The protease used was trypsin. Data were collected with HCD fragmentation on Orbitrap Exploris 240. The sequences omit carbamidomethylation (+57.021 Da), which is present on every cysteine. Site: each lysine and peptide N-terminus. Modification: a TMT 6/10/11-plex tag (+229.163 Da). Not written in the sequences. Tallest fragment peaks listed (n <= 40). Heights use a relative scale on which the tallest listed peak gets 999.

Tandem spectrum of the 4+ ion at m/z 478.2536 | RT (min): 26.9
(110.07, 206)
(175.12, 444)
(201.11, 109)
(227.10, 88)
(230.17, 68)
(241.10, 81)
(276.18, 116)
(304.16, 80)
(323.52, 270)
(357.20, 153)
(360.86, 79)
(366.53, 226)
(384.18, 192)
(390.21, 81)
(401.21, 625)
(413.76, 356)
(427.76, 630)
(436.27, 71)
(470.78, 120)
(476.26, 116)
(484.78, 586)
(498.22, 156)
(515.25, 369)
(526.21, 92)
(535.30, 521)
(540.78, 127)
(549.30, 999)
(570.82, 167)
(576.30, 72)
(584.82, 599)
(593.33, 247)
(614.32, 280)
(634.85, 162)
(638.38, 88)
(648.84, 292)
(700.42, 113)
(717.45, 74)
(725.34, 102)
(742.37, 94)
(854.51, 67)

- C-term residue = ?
  R, arginine.

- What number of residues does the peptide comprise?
  The peptide has 14 residues.

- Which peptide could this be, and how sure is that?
  LRAFHNEAQVNPER
Reliability: 99%

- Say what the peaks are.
  b7++	549.30
b5++	427.76
y3	401.21
b8++	584.82
b6++	484.78
y1	175.12
y4	515.25
b9++	648.84
y5	614.32
b6+++	323.52
b7+++	366.53
imm(H)	110.07
y3-NH3	384.18
y4-NH3	498.22
b7-NH3++	540.78
b6-NH3++	476.26
b4-NH3	700.42
y3++	201.11
y6-NH3	725.34
y6	742.37
internal PE	227.10
b8+++	390.21
y2	304.16
b4	717.45
b8-NH3++	576.30
whole tag	230.17
b5	854.51

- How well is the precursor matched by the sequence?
  The calculated value is m/z 478.2603, and the resulting error is -14.0 ppm.

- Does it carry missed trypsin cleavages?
  Missed after R2; count 1.